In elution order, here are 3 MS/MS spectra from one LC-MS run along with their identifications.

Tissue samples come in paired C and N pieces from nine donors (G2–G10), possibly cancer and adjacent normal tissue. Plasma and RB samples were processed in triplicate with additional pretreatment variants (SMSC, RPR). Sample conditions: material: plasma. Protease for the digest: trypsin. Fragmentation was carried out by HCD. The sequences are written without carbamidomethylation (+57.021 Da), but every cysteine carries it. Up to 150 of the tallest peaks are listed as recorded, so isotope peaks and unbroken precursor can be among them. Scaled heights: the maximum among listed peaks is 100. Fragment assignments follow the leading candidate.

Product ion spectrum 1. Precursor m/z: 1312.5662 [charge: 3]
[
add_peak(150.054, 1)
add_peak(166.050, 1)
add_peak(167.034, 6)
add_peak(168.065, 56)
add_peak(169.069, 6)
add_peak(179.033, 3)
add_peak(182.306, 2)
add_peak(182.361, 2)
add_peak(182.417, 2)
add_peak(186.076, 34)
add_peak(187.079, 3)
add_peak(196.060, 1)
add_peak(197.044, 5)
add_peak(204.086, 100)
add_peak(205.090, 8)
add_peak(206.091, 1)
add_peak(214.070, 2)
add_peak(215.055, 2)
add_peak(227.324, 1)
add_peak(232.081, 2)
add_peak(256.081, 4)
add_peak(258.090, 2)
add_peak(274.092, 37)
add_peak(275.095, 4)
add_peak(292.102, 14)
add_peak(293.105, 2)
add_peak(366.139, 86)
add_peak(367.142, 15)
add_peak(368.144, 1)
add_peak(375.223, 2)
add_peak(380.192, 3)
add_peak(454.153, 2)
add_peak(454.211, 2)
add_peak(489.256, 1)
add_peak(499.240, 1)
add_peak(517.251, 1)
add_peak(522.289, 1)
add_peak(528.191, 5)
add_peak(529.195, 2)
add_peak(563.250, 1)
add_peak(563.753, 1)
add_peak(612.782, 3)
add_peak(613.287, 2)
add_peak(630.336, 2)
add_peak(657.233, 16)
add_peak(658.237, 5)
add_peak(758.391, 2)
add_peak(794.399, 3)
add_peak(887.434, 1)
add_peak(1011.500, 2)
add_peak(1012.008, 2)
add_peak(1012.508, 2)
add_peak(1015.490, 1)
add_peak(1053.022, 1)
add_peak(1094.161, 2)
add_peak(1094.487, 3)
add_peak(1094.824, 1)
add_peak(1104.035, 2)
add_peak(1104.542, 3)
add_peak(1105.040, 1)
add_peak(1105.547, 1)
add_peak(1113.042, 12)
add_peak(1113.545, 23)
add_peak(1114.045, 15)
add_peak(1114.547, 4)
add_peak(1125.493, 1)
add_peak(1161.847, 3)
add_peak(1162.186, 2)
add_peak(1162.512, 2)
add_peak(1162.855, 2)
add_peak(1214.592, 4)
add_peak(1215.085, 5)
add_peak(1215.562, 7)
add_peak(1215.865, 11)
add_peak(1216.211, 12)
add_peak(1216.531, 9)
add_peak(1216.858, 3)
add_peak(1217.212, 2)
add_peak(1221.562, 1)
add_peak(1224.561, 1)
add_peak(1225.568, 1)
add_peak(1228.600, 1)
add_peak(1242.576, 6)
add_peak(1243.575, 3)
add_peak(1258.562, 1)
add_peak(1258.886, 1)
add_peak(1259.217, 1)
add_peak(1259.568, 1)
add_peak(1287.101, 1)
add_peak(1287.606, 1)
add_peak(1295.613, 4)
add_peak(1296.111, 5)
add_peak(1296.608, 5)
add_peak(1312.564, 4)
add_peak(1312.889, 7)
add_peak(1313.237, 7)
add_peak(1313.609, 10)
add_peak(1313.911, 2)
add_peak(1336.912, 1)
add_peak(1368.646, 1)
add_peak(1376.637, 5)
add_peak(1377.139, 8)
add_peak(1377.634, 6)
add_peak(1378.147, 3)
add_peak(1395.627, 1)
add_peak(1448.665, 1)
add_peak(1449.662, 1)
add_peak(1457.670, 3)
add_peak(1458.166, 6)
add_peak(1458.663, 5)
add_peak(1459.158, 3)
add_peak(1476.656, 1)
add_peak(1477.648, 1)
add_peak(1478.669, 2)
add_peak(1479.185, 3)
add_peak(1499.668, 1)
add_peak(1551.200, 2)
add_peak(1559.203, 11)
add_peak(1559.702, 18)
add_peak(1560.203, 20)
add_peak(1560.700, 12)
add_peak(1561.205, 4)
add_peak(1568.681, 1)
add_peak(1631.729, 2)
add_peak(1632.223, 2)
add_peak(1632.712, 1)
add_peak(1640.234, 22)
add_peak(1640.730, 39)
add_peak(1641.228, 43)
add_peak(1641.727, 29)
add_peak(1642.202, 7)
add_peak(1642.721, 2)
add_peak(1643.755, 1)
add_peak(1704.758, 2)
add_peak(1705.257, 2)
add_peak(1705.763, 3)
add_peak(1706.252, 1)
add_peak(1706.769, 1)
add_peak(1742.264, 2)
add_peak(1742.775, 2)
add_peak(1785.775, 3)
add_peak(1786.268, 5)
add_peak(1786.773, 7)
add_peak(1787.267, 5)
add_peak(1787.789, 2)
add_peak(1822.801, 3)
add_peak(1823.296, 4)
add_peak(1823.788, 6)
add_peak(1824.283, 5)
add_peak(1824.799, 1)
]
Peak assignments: 375.223: y(3), 522.289: y(4), 794.399: y(7), 380.192: b(3), 517.251: b(4), 630.336: b(5), 758.391: b(6), 887.434: b(7), 1015.490: b(8), 1228.600: b(10), 499.240: b(4)-H2O, 489.256: a(4), 168.065: oxonium HexNAc-2H2O, 186.076: oxonium HexNAc-H2O, 204.086: oxonium HexNAc, 274.092: oxonium NeuAc-H2O, 292.102: oxonium NeuAc, 366.139: oxonium HexHexNAc, 528.191: oxonium Hex2HexNAc, 657.233: oxonium HexHexNAcNeuAc, 1011.500: Y0(2+), 1113.042: Y1(2+), 1214.592: Y2(2+), 1295.613: Y3(2+), 1376.637: Y4(2+), 1457.670: Y5(2+), 1312.564: prec(3+), 169.069: oxonium HexNAc-2H2O+i, 187.079: oxonium HexNAc-H2O+i, 205.090: oxonium HexNAc+i, 206.091: oxonium HexNAc+2i, 275.095: oxonium NeuAc-H2O+i, 293.105: oxonium NeuAc+i, 367.142: oxonium HexHexNAc+i, 368.144: oxonium HexHexNAc+2i, 529.195: oxonium Hex2HexNAc+i, 658.237: oxonium HexHexNAcNeuAc+i, 1012.008: Y0(2+)+i, 1012.508: Y0(2+)+2i, 1113.545: Y1(2+)+i, 1114.045: Y1(2+)+2i, 1114.547: Y1(2+)+3i, 1215.085: Y2(2+)+i, 1296.111: Y3(2+)+i, 1296.608: Y3(2+)+2i, 1312.889: prec(3+)+i, 1377.139: Y4(2+)+i, 1377.634: Y4(2+)+2i, 1378.147: Y4(2+)+3i, 1458.166: Y5(2+)+i, 1458.663: Y5(2+)+2i, 1459.158: Y5(2+)+3i
First choice: ELHHLQEQN[+1913.6770]VSNAFLDK
How sure: 90%

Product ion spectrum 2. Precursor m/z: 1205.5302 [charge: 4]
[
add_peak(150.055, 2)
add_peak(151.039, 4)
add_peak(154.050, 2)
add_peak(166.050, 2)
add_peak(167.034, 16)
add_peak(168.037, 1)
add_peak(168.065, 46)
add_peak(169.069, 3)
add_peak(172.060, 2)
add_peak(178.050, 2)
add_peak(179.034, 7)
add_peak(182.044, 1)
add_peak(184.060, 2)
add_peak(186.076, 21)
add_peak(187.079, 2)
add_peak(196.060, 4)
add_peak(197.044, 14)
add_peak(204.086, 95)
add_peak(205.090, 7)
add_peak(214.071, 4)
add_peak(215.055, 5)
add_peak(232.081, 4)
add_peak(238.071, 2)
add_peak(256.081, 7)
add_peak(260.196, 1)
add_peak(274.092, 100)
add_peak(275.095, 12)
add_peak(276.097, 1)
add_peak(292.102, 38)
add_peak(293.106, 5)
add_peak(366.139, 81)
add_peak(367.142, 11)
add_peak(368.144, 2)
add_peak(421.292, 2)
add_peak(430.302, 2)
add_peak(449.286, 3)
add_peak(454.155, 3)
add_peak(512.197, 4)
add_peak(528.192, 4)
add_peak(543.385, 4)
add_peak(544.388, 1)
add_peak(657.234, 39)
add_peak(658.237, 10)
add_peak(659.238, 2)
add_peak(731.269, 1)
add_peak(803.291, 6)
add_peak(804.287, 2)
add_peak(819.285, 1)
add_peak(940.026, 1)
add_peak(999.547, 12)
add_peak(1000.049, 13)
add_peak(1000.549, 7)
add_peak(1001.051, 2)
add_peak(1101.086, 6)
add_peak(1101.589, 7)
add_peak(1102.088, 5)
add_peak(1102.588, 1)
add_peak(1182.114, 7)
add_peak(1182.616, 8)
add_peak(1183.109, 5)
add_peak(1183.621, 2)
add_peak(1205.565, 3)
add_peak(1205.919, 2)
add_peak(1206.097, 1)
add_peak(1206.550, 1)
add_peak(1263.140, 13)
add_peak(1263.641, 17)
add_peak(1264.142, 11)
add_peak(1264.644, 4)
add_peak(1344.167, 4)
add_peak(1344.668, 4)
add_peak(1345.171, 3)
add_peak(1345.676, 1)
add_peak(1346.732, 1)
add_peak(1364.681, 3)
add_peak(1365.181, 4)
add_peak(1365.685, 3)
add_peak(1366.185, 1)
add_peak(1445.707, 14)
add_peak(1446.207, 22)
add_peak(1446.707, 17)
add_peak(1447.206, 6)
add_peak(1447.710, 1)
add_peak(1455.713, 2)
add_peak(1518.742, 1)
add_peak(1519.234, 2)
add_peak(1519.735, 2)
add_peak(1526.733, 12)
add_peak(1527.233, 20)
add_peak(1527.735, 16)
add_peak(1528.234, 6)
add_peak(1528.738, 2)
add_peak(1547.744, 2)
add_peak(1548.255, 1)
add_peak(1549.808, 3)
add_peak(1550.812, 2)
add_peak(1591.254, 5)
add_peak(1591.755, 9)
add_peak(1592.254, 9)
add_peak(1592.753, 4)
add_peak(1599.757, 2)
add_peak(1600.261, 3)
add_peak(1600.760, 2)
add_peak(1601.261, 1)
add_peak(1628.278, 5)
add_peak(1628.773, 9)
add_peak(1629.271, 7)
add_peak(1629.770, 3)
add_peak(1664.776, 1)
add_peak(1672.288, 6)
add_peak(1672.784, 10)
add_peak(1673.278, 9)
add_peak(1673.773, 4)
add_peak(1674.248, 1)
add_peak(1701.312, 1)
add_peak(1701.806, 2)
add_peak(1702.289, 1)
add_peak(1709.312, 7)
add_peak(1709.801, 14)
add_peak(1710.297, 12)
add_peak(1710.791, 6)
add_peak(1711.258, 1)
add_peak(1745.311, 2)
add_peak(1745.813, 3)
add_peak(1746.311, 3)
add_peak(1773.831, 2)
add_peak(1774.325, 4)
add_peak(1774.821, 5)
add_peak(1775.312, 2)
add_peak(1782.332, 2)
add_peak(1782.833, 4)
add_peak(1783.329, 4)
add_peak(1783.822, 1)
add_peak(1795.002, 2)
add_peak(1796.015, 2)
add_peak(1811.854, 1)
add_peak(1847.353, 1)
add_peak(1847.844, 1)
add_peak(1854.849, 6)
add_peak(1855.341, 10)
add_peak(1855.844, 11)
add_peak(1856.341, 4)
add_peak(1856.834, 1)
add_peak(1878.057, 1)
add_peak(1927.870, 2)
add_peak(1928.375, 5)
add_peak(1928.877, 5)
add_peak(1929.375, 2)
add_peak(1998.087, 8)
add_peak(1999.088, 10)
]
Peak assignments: 260.196: y(2), 430.302: y(4), 543.385: y(5), 1346.732: y(12), 449.286: b(4), 421.292: a(4), 168.065: oxonium HexNAc-2H2O, 186.076: oxonium HexNAc-H2O, 204.086: oxonium HexNAc, 274.092: oxonium NeuAc-H2O, 292.102: oxonium NeuAc, 366.139: oxonium HexHexNAc, 512.197: oxonium HexHexNAcFuc, 528.192: oxonium Hex2HexNAc, 657.234: oxonium HexHexNAcNeuAc, 999.547: Y1(2+), 1101.086: Y2(2+), 1182.114: Y3(2+), 1263.140: Y4(2+), 1344.167: Y5(2+), 1795.002: Y0, 1998.087: Y1, 169.069: oxonium HexNAc-2H2O+i, 187.079: oxonium HexNAc-H2O+i, 205.090: oxonium HexNAc+i, 275.095: oxonium NeuAc-H2O+i, 276.097: oxonium NeuAc-H2O+2i, 293.106: oxonium NeuAc+i, 367.142: oxonium HexHexNAc+i, 368.144: oxonium HexHexNAc+2i, 544.388: y(5)+i, 658.237: oxonium HexHexNAcNeuAc+i, 659.238: oxonium HexHexNAcNeuAc+2i, 1000.049: Y1(2+)+i, 1000.549: Y1(2+)+2i, 1001.051: Y1(2+)+3i, 1101.589: Y2(2+)+i, 1102.088: Y2(2+)+2i, 1102.588: Y2(2+)+3i, 1182.616: Y3(2+)+i, 1183.109: Y3(2+)+2i, 1183.621: Y3(2+)+3i, 1263.641: Y4(2+)+i, 1264.142: Y4(2+)+2i, 1264.644: Y4(2+)+3i, 1344.668: Y5(2+)+i, 1345.171: Y5(2+)+2i, 1345.676: Y5(2+)+3i, 1796.015: Y0+i, 1999.088: Y1+i
First choice: VVLHPNYSQVDIGLIK carrying about 3024 Da of N-glycan of unsettled composition
How sure: 90%

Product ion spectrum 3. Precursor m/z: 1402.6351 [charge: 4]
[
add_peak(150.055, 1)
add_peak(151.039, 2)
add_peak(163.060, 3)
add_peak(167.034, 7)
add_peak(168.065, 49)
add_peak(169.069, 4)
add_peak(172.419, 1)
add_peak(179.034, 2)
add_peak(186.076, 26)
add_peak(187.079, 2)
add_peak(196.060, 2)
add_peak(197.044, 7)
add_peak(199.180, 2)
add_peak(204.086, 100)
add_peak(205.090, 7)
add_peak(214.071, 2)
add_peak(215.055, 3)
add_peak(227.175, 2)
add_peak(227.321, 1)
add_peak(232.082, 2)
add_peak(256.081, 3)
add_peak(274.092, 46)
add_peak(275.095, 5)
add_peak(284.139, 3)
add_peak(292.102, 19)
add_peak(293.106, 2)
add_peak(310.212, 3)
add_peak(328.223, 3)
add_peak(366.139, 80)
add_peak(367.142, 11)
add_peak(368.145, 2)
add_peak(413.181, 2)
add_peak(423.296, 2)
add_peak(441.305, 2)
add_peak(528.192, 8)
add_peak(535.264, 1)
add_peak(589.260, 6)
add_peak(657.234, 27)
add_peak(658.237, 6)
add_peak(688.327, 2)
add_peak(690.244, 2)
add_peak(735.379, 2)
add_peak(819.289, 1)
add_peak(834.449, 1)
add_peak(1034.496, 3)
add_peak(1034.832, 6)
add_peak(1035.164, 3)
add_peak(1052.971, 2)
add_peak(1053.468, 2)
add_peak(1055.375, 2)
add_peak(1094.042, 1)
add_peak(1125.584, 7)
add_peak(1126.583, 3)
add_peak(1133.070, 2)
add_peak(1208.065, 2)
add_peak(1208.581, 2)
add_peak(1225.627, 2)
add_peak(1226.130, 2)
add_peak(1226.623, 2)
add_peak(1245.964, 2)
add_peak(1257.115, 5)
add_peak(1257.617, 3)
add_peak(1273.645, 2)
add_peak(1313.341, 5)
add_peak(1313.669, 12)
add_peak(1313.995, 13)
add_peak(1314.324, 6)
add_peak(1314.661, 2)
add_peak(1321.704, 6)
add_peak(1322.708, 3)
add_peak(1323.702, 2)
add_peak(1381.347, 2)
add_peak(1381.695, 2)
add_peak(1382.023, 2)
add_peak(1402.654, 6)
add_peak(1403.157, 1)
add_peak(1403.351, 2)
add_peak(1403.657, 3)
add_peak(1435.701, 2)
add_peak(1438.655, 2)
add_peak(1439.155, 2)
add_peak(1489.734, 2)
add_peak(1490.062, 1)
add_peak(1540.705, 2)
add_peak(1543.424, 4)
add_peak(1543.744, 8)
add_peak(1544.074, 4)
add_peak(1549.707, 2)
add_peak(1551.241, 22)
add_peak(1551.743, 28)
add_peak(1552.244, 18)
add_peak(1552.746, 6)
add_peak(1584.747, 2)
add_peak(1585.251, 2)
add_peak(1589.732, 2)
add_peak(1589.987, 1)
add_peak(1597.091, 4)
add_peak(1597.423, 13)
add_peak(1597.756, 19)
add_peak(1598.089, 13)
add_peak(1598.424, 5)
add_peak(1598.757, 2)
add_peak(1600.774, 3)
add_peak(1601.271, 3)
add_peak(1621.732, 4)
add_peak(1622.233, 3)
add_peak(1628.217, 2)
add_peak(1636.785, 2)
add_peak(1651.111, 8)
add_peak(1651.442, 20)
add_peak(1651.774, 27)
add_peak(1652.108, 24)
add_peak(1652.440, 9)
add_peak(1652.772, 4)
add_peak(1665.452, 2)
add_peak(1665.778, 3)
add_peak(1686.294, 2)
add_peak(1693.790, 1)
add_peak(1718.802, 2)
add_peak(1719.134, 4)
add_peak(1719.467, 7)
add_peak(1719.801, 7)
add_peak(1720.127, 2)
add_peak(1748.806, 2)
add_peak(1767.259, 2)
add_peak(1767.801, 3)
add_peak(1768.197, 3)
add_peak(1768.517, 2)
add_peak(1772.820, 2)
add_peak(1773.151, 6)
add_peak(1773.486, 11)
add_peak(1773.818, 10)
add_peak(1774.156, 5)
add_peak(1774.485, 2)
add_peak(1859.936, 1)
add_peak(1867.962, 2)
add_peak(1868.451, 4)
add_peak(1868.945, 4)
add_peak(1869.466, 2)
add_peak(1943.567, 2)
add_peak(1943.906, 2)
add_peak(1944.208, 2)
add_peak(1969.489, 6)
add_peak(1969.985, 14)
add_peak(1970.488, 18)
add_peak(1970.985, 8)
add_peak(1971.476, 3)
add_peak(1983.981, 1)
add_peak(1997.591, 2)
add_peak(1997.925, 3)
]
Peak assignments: 535.264: y(4), 735.379: y(6), 834.449: y(7), 1125.584: y(10), 1321.704: y(12), 1225.627: y(22)(2+), 227.175: b(2), 328.223: b(3), 441.305: b(4), 310.212: b(3)-H2O, 423.296: b(4)-H2O, 199.180: a(2), 168.065: oxonium HexNAc-2H2O, 186.076: oxonium HexNAc-H2O, 204.086: oxonium HexNAc, 274.092: oxonium NeuAc-H2O, 292.102: oxonium NeuAc, 366.139: oxonium HexHexNAc, 528.192: oxonium Hex2HexNAc, 657.234: oxonium HexHexNAcNeuAc, 1867.962: Y0(2+), 1969.489: Y1(2+), 169.069: oxonium HexNAc-2H2O+i, 187.079: oxonium HexNAc-H2O+i, 205.090: oxonium HexNAc+i, 275.095: oxonium NeuAc-H2O+i, 293.106: oxonium NeuAc+i, 367.142: oxonium HexHexNAc+i, 368.145: oxonium HexHexNAc+2i, 658.237: oxonium HexHexNAcNeuAc+i, 1126.583: y(10)+i, 1226.130: y(22)(2+)+i, 1226.623: y(22)(2+)+2i, 1322.708: y(12)+i, 1323.702: y(12)+2i, 1868.451: Y0(2+)+i, 1868.945: Y0(2+)+2i, 1969.985: Y1(2+)+i, 1970.488: Y1(2+)+2i, 1970.985: Y1(2+)+3i
First choice: IITILEEEMN[+1872.6505]VSVCGLYTYGKPVPGHVTVSICR
How sure: 90%